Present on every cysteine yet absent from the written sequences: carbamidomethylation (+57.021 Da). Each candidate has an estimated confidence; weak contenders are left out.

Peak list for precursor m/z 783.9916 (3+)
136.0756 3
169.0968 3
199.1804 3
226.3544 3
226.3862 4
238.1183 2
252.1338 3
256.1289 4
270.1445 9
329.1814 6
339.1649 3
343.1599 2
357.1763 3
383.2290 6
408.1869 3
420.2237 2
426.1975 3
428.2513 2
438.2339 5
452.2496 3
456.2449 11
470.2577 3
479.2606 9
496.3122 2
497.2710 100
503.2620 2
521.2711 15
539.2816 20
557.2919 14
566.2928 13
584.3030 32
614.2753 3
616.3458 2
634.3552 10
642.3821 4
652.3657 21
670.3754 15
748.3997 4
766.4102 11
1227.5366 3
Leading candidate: unknown

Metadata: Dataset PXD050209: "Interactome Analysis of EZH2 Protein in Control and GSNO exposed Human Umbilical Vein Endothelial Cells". The origin of the sample is Homo sapiens. Recorded for this sample: strain: HUVEC; material: endothelial cell lysate; extract: EZH2 immunoprecipitate. Proteins were subjected to digestion with trypsin. Acquisition: HCD on Orbitrap Exploris 240.